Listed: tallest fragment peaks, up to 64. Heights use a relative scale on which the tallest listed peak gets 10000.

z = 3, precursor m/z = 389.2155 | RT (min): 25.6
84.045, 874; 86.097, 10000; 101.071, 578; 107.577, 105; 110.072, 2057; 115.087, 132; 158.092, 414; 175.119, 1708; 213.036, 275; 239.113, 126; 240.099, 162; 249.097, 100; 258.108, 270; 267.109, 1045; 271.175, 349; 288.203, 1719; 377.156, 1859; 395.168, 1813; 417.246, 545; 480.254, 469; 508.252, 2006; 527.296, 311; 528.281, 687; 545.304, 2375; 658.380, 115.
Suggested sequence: HEQLIQEIR (firm, 99%)
Modified residues: none | Formula: C50H84N16O16 | Theoretical neutral mass: 1164.6251 Da | Mass error: -0.4 ppm | Intensity explained: 98% | Source protein: Class II fructose-bisphosphatase (glpX, A0ACD4B3B9) | Position in protein: 180-188
Assignments: 175.12 is y1+, 288.20 is y2+, 417.25 is y3+, 545.30 is y4+, 267.11 is b2+, 395.17 is b3+, 508.25 is b4+, 158.09 is y1-NH3+, 271.18 is y2-NH3+, 527.30 is y4-H2O+, 528.28 is y4-NH3+, 249.10 is b2-H2O+, 377.16 is b3-H2O+, 239.11 is a2+, 480.25 is a4+, 240.10 is EQ-H2O internal, 258.11 is EQ internal, 84.05 is E-H2O immonium, 86.10 is L/I immonium, 101.07 is Q immonium, 110.07 is H immonium

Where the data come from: Source organism: Microbacterium sp. Recorded for this sample: strain: HG3. enzyme=trypsin. Data acquired on Q Exactive HF.